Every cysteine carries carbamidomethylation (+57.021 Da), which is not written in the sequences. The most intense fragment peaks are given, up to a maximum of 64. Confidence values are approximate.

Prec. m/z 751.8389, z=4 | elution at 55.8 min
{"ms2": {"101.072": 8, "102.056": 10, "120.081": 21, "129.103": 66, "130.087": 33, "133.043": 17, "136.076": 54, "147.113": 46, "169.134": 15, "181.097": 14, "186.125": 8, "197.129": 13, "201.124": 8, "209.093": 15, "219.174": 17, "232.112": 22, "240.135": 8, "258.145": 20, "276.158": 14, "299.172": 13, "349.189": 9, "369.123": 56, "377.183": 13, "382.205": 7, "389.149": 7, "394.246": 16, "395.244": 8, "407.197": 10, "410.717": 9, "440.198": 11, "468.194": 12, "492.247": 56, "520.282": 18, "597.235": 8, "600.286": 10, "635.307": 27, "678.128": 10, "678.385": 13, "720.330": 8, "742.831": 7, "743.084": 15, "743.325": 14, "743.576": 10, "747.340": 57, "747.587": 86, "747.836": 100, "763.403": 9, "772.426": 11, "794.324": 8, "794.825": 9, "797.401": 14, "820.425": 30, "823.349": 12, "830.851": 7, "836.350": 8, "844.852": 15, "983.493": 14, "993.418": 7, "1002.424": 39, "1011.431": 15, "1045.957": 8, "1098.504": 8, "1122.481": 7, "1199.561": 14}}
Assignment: unknown
Observed mass: 3003.326 Da

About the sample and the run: The sample comes from Homo sapiens. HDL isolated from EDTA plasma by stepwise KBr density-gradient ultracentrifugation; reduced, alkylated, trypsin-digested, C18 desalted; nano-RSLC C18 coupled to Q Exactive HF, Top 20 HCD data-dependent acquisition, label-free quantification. The sample: material: HDL from plasma; clinical group: healthy control (potential kidney donor). For digestion, trypsin was used.